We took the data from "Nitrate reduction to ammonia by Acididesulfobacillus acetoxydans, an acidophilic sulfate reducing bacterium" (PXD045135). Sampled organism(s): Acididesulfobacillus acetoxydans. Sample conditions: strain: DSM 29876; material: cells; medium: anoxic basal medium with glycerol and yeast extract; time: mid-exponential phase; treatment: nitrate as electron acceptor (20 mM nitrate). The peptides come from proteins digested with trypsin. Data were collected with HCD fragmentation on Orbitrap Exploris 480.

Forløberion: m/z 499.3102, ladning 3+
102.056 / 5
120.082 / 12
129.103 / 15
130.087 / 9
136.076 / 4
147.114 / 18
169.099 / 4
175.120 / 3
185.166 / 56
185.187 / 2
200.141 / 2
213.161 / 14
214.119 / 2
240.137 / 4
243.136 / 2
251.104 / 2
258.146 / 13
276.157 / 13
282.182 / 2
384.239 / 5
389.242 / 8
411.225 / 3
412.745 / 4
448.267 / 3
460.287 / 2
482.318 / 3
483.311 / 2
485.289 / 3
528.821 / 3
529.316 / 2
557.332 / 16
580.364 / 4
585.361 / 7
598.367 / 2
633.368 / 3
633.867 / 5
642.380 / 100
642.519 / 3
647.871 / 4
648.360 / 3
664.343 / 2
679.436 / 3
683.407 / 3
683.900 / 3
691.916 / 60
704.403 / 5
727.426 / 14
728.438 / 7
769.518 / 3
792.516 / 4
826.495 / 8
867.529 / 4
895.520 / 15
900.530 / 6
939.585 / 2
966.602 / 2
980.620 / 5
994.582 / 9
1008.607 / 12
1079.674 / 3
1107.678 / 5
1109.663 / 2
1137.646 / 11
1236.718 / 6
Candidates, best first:
* IVNIRPVFPALEK | confident, 99%
Calculated monoisotopic mass: 1494.8922 Da | Matched intensity: 72% | Protein: Nuclease SbcCD subunit D (sbcD, A0A8S0WEC3) | Location: 352-364 | Observed mass: 1494.909 Da | Stretches of unproven order: P6-V7, P9-A10
Explained peaks: y11^2 642.380 | y12^2 691.916 | a2 185.166 | y1 147.114 | y5 557.332 | y1-H2O 129.103 | b2 213.161 | y2 276.157 | y2-H2O 258.146 | imm F 120.082 | y1-NH3 130.087 | y3 389.242 | y10^2 585.361 | y8 900.530 | b10 1107.678 | y11-NH3^2 633.867 | y6 704.403 | imm E 102.056 | int(NIR) 384.239 | int(PA) 169.099 | b7 792.516 | y9^2 528.821 | int(PALE) 411.225 | y12-NH3^2 683.407 | a10 1079.674 | b8 939.585 | int(PAL) 282.182 | int(VN) 214.119 | int(VNIR) 483.311 | int(LE) 243.136